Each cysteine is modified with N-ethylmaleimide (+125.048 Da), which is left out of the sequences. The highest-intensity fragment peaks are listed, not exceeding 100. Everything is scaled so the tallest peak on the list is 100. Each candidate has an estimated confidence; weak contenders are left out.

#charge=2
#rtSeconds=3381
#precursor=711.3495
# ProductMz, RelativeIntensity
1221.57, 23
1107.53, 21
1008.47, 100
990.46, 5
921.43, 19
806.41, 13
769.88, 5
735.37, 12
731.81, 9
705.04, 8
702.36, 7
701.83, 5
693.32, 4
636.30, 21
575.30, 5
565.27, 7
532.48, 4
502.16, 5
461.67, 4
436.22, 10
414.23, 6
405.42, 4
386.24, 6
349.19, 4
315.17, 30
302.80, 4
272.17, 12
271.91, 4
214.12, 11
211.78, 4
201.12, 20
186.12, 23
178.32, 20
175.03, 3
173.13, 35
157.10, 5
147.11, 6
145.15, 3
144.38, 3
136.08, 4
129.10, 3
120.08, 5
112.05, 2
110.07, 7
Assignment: SLNVSDAVAESMAK (confident)
Modified residues: none
Theoretical neutral mass: 1420.6868 Da
Mass error: -1.7 ppm
Bonds covered: 11 of 13
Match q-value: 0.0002
Source protein: FGENESH: predicted gene_15.96 protein (FGENESH: predicted gene_15.96, A0A0K3CMR6)
Order not shown by the fragments: S1-L2, M12-A13
Assigned peaks: y10 1008.47, a2 173.13, b3 315.17, int. NV-CO 186.12, y12 1221.57, y11 1107.53, y6 636.30, b2 201.12, y9 921.43, y8 806.41, y7 735.37, int. NV 214.12, y4 436.22, precursor-H2O++ 702.36, y5 565.27, a4 386.24, y1 147.11, b4 414.23, y10-H2O 990.46, y3 349.19, y1-H2O 129.10

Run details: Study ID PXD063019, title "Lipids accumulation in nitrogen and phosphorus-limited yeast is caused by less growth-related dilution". Species listed for the study: Yarrowia lipolytica and Rhodotorula toruloides. Recorded for this sample: strain: IFO0880; material: cells; method: label-free data-dependent acquisition, Orbitrap Fusion Lumos. Peptides were produced with trypsin as the protease. Ion dissociation was performed by HCD.